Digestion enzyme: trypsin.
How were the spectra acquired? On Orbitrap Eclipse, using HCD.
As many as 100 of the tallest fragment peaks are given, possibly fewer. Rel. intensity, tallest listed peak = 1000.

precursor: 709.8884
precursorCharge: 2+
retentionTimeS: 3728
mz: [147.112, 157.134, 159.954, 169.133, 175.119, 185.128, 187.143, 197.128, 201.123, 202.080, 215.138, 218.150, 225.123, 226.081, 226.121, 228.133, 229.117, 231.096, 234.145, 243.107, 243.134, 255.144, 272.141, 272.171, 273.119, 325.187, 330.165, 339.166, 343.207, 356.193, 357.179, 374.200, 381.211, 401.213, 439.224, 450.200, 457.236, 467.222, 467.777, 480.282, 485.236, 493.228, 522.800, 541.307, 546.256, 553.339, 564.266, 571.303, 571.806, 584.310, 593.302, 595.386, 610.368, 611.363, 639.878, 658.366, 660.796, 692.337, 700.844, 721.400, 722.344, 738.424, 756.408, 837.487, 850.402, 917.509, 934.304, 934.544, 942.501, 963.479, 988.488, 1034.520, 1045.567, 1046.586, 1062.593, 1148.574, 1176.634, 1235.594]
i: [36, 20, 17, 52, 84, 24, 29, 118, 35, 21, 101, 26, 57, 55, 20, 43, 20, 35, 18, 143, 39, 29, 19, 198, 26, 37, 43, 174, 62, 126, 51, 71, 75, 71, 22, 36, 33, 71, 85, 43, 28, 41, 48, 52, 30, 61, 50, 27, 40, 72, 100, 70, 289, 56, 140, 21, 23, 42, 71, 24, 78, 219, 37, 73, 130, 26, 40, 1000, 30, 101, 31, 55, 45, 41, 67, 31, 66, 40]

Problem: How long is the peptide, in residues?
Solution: Its length is 13 residues.

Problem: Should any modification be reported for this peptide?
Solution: No modification to report.

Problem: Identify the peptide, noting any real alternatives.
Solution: ELNQPVQGPLAPR
Match probability: 0.99
Not ruled out: none

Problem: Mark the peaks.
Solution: 157.134 (int LA-CO), 169.133 (int PV-CO), 175.119 (y1), 185.128 (int LA), 197.128 (int PV), 215.138 (a2), 225.123 (b2-H2O), 228.133 (int LN), 243.107 (int NQ), 243.134 (b2), 255.144 (y2-NH3), 272.171 (y2), 325.187 (int QPV), 339.166 (b3-H2O), 343.207 (y3), 356.193 (int LNQ), 357.179 (b3), 457.236 (a4), 467.222 (b4-H2O), 467.777 (y9^2), 485.236 (b4), 553.339 (y5), 610.368 (y6), 721.400 (y7-NH3), 738.424 (y7), 837.487 (y8), 917.509 (y9-NH3), 934.544 (y9), 963.479 (b9), 1045.567 (y10-NH3), 1062.593 (y10), 1176.634 (y11)

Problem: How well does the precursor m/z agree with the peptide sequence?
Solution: The calculated m/z is 709.8912, so the error is -3.9 ppm.

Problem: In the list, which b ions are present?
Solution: b2, b3, b4 and b9.

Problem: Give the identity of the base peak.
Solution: Peak m/z 934.544 -> y9: the last 9 residues (PVQGPLAPR), charge 1+.

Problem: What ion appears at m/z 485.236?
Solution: m/z: 485.236 | Ion: b4 | Description: the first 4 residues (ELNQ), charge 1+